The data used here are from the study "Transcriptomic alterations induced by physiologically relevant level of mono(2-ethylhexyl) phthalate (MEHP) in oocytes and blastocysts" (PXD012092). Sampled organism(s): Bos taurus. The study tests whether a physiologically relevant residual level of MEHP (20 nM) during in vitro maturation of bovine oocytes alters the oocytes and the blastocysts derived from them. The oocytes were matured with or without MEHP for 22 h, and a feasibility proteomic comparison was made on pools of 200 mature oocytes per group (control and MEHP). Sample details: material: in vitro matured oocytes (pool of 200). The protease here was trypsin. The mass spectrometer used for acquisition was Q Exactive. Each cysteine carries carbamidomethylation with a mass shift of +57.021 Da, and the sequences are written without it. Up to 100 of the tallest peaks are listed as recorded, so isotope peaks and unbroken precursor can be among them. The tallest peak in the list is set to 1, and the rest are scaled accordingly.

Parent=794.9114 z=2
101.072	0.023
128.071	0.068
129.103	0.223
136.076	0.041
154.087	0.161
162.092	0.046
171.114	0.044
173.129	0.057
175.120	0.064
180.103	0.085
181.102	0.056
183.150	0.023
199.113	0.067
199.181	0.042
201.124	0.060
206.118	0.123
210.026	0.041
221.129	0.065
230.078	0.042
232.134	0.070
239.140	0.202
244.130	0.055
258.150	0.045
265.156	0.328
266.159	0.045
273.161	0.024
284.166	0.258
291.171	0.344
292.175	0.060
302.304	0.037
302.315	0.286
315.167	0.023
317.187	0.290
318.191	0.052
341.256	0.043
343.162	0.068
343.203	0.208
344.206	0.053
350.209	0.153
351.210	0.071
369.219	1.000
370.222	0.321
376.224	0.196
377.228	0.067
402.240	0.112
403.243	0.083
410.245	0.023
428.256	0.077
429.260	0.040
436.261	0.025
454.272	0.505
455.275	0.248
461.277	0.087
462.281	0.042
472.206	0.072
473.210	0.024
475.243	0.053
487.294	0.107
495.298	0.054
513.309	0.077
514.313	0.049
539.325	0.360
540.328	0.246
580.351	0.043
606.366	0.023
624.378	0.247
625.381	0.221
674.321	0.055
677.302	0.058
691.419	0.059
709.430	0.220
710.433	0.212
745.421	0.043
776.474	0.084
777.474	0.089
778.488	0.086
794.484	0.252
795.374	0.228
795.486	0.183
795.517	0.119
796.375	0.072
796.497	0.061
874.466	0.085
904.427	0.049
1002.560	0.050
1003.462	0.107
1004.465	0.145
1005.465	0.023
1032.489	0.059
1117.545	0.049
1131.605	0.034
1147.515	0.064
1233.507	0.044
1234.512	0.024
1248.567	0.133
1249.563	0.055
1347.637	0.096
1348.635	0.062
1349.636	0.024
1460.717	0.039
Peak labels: 175.120 [y(1)], 475.243 [y(3)], 677.302 [y(5)], 904.427 [y(7)], 1032.489 [y(8)], 1147.515 [y(9)], 1248.567 [y(10)], 1347.637 [y(11)], 674.321 [y(11)++], 1460.717 [y(12)], 341.256 [b(3)], 343.203 [b(6)++], 539.325 [b(5)-H2O], 101.072 [immonium Q], 540.328 [b(5)-H2O isotope], 1249.563 [y(10) isotope], 1348.635 [y(11) isotope], 1349.636 [y(11) 2nd isotope]
Match: KLVTDQNISDNWR, 90%
Elemental formula: C68H109N21O23; Monoisotopic mass: 1587.8005 Da; Explained intensity: 15%; Bond coverage: 9 of 12; Stretches of unproven order: N7-I8, S9-D10, N11-W12